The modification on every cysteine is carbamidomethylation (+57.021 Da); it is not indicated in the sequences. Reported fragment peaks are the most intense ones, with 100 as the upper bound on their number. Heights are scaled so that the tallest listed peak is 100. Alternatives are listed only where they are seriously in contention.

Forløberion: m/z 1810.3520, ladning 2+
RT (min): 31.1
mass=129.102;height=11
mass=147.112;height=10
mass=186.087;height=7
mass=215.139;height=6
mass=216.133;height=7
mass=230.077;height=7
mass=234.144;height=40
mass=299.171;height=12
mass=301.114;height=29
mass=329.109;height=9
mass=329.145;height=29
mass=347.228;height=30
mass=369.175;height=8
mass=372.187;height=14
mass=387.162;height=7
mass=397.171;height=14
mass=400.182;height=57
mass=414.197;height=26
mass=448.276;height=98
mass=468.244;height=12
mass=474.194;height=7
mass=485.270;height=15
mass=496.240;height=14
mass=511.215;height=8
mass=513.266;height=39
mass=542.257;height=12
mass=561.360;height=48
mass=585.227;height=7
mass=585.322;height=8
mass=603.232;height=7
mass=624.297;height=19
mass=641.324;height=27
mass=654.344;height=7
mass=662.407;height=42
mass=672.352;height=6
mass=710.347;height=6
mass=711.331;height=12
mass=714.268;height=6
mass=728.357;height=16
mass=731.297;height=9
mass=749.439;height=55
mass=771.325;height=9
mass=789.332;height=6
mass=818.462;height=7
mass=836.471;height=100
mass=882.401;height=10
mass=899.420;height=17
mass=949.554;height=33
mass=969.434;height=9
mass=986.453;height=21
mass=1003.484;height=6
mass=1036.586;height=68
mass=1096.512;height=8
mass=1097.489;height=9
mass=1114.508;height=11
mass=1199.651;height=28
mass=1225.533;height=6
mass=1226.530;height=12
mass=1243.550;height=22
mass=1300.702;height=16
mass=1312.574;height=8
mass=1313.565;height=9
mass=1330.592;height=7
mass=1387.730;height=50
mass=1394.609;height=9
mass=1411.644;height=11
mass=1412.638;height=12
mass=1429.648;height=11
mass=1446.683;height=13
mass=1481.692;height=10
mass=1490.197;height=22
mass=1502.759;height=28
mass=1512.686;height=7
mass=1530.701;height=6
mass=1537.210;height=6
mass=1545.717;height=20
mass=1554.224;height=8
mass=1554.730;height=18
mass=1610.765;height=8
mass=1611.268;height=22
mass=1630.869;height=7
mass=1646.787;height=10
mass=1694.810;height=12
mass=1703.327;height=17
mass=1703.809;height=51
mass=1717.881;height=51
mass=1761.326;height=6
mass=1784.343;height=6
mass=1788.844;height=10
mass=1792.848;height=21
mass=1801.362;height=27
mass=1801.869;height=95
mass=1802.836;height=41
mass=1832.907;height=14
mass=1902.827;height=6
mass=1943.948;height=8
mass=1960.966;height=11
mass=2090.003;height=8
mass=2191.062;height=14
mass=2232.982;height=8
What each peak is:
147.112,y1 +K
234.144,y2 +S
347.228,y3 +L
448.276,y4 +T
561.360,y5 +L
662.407,y6 +T
749.439,y7 +S
836.471,y8 +S
949.554,y9 +L
1036.586,y10 +S
1199.651,y11 +Y
1300.702,y12 +T
1387.730,y13 +S
1502.759,y14 +D
1717.881,y16 +SK
1832.907,y17 +D
1960.966,y18 +Q
2090.003,y19 +E
2191.062,y20 +T
1446.683,y27(2+)
1490.197,y28(2+) +S
1554.224,y29(2+) +Q
1610.765,y30(2+) +L
329.145,b3 +VDN
400.182,b4 +A
513.266,b5 +L
641.324,b6 +Q
728.357,b7 +S
899.420,b9 +GN
986.453,b10 +S
1114.508,b11 +Q
1243.550,b12 +E
1330.592,b13 +S
1429.648,b14 +V
1530.701,b15 +T
1902.827,b18 +EQD
2232.982,b21 +SKD
129.102,y1-18
216.133,y2-18
818.462,y8-18
1943.948,y18-17
1481.692,y28-17(2+)
1545.717,y29-17(2+)
496.240,b5-17
624.297,b6-17
710.347,b7-18
711.331,b7-17
882.401,b9-17
969.434,b10-17
1097.489,b11-17
1225.533,b12-18
1226.530,b12-17
1312.574,b13-18
1313.565,b13-17
1411.644,b14-18
1412.638,b14-17
1512.686,b15-18
372.187,a4
485.270,a5
1801.362,precursor-18(2+)
186.087,internal-NA
215.139,internal-TL
230.077,internal-DN
299.171,internal-NAL
301.114,internal-DNA
387.162,internal-QSGN
414.197,internal-DNAL
1554.730,y29(2+) isotope
1611.268,y30(2+) isotope
1801.869,precursor-18(2+) isotope
Shortlist:
- VDNALQSGNSQESVTEQDSKDSTYSLSSTLTLSK	99%
Modified residues: none
Error: -3.5 ppm

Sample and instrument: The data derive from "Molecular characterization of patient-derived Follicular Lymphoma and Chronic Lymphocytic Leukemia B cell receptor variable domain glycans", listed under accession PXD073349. Organism: Homo sapiens. Gel bands reduced (DTT), alkylated (iodoacetamide), in-gel trypsin digestion, optionally followed by endo Glu-C; C18 nanoHPLC (50 cm) coupled to Orbitrap Exploris 480, DDA Top20 HCD with HexNAc oxonium (204.087) triggered stepped-energy MS2. Sample details: material: B cell receptor immunoglobulin (gel band); isotype: IgG. Protein cleavage by trypsin. The measurements were made on Orbitrap Exploris 480.